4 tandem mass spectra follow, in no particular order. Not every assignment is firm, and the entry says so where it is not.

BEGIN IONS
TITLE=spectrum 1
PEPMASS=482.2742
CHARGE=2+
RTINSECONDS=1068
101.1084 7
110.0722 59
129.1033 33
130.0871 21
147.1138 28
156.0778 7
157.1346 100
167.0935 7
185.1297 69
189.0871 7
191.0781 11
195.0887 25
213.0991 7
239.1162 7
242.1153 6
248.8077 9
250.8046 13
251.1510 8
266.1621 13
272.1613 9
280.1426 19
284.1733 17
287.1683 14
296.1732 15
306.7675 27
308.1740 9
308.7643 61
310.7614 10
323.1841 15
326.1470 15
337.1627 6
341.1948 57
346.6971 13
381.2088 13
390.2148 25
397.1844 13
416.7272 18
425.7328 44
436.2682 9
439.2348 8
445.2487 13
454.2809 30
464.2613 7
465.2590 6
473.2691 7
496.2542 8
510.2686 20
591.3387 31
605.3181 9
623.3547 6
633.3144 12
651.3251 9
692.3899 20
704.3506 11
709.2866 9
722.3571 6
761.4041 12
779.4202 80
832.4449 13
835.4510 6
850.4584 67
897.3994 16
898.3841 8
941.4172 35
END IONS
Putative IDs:
1) IASTHIGHK - 0.99
Matched peaks: a2 (157.1346); y7 (779.4202); b2 (185.1297); y8 (850.4584); imm H (110.0722); y3 (341.1948); y8++ (425.7328); y1-H2O (129.1033); y5 (591.3387); y4 (454.2809); y1 (147.1138); y7++ (390.2148); internal-GH (195.0887); y1-NH3 (130.0871); y6 (692.3899); b5 (510.2686); y8-H2O++ (416.7272); y2 (284.1733); internal-STH (326.1470); y5++ (296.1732); y3-H2O (323.1841); internal-ASTH (397.1844); y7-H2O++ (381.2088); y6++ (346.6971); y2-H2O (266.1621); y8-H2O (832.4449); y7-H2O (761.4041); y4-H2O (436.2682); internal-HIG (308.1740); b3 (272.1613); internal-STHI (439.2348); internal-HI (251.1510); parent-H2O++ (473.2691); internal-TH (239.1162); imm K (101.1084); internal-GH-CO (167.0935); internal-ST (189.0871); b6 (623.3547)

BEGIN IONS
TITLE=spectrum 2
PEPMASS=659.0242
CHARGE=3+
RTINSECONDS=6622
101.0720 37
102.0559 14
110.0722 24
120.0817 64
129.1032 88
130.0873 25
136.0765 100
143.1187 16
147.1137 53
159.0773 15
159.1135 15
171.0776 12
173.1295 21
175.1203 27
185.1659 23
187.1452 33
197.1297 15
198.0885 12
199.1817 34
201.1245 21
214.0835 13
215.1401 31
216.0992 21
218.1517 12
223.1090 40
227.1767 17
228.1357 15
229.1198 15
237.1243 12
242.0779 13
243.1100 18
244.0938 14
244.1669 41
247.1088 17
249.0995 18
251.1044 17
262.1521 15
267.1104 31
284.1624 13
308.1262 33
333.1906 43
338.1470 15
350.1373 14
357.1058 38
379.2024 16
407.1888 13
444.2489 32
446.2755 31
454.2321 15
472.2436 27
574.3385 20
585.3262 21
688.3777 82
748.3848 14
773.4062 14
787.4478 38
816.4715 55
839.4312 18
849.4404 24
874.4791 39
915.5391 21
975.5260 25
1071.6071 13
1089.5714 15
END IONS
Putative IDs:
1) DDKLITSINTSVNQLASR - 0.99
Matched peaks: y6 (688.3777); y3 (333.1906); y8 (874.4791); y7 (787.4478); imm Q (101.0720); a4 (444.2489); y4 (446.2755); b4 (472.2436); y1 (175.1203); y9 (975.5260); b5 (585.3262); y5 (574.3385); y2 (262.1521); b4-H2O (454.2321); y10 (1089.5714); b7 (773.4062); b5-H2O++ (284.1624); b3-H2O++ (171.0776)

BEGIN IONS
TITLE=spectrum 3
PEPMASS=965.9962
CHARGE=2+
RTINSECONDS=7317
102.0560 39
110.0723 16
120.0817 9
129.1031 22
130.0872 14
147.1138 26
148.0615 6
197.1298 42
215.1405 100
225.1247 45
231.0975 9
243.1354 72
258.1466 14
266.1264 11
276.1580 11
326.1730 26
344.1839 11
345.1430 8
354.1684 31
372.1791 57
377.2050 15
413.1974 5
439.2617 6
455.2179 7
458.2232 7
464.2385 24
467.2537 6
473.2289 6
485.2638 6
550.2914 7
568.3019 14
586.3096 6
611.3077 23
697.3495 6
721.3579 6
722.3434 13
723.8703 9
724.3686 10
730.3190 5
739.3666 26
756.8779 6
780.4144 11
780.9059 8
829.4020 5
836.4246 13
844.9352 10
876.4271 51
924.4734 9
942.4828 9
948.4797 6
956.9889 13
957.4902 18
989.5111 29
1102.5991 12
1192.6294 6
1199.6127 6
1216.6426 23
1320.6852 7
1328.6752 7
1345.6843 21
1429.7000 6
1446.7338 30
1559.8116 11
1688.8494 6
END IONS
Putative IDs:
1) ELELTENLLHQFSTEK - 0.50
2) EIELTENLLHQFSTEK - 0.50
The I/L forms fit the peaks equally well.
Matched peaks for the leading candidate: a2 (215.1405); b2 (243.1354); b3 (372.1791); y7 (876.4271); b2-H2O (225.1247); a1 (102.0560); b3-H2O (354.1684); y12 (1446.7338); y8 (989.5111); y6 (739.3666); y1 (147.1138); y4 (464.2385); y10 (1216.6426); y5 (611.3077); y1-H2O (129.1031); y11 (1345.6843); parent-NH3++ (957.4902); imm H (110.0723); y3 (377.2050); y2-H2O (258.1466); y1-NH3 (130.0872); b5-H2O (568.3019); y6-NH3 (722.3434); parent-H2O++ (956.9889); y14-NH3++ (836.4246); y9 (1102.5991); a3 (344.1839); y2 (276.1580); internal-HQ (266.1264); y13++ (780.4144); y13 (1559.8116); y12++ iso1 (724.3686); y14++ (844.9352); y12++ (723.8703); b8 (942.4828); internal-TE (231.0975); imm F (120.0817); b8-H2O (924.4734); internal-TEN (345.1430); b11 (1320.6852); b4 (485.2638); b6-H2O (697.3495); y10-NH3 (1199.6127); y14 (1688.8494); b4-H2O (467.2537); b10 (1192.6294); b5 (586.3096); y12-NH3 (1429.7000); internal-ELTE (473.2289); y6-H2O (721.3579); internal-HQF (413.1974); b7 (829.4020)

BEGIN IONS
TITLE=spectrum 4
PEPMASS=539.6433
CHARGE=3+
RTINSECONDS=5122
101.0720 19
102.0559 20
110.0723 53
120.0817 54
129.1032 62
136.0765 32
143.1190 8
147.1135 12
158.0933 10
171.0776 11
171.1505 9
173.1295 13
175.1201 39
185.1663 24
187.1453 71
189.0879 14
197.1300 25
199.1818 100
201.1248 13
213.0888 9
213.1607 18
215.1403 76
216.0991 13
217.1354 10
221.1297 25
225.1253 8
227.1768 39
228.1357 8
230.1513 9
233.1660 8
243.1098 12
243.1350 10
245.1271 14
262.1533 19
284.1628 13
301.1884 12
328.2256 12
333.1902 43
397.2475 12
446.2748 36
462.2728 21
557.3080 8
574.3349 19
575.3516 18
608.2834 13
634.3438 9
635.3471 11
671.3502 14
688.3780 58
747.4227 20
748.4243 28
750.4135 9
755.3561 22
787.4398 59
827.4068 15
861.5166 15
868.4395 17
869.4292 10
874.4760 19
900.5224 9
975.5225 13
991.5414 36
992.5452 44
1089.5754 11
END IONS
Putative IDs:
1) LITSINTSVNQLASR - 0.90
Matched peaks: a2 (199.1818); y7 (787.4398); y6 (688.3780); y3 (333.1902); b2 (227.1768); y1 (175.1201); y4 (446.2748); imm Q (101.0720); y5 (574.3349); y2 (262.1533); y8 (874.4760); y2-NH3 (245.1271); y6-NH3 (671.3502); y9 (975.5225); b4-H2O (397.2475); b3 (328.2256); y10 (1089.5754); y1-NH3 (158.0933); y5-NH3 (557.3080)

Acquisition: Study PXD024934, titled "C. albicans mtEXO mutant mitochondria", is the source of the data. Sample: Candida albicans. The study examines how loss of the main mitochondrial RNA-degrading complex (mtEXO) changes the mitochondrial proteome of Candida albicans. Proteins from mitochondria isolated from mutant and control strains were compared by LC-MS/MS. Recorded for this sample: material: isolated mitochondria; extract: FASP trypsin digest. Peptides were produced with trypsin as the protease. Precursors were fragmented using HCD; instrument: LTQ Orbitrap Elite.